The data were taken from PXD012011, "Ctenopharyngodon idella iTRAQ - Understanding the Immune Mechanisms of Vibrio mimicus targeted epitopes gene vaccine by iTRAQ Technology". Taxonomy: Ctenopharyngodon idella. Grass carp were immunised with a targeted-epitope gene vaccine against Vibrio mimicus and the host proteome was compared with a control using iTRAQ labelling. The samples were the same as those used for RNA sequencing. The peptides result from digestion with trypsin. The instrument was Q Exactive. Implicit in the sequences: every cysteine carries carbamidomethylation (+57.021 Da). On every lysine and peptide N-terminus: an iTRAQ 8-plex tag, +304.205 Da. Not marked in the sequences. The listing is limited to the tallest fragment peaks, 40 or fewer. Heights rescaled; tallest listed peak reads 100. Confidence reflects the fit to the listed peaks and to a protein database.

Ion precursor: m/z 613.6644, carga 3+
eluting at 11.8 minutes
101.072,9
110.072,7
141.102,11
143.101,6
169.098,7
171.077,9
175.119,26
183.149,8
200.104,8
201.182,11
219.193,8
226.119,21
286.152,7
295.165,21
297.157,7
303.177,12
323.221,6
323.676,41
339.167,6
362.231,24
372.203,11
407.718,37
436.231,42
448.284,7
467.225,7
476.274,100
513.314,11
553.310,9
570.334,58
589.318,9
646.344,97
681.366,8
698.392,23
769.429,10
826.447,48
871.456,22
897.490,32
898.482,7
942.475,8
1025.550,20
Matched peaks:
175.119: y1
303.177: y3
513.314: y5
570.334: y6
698.392: y7
769.429: y8
826.447: y9
897.490: y10
1025.550: y12
362.231: b1
476.274: b2
589.318: b3
646.344: b4
871.456: b7
286.152: y3-NH3
553.310: y6-NH3
681.366: y7-NH3
448.284: a2
141.102: PA-CO internal
169.098: PA internal
171.077: P[Oxidation]G internal
200.104: AQ internal
226.119: GPA internal
297.157: PAGA internal
339.167: P[Oxidation]GPA internal
467.225: P[Oxidation]GPAGA internal
101.072: imm. Q
Best hit: GNP[Oxidation]GPAGAAGAQGPIGAR
Estimated probability: 90%
Mods: oxidation on P3
Molecular formula: C70[13C]7H127N26[15N]O25
Precursor error: +0.7 ppm
Matched intensity: 74%
Cleavages seen: 14 of 17
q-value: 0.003
Protein: Collagen type I alpha 2 (COLlA2, E2IPR2)
Protein positions: 582-599
Protein's organism: Ctenopharyngodon idella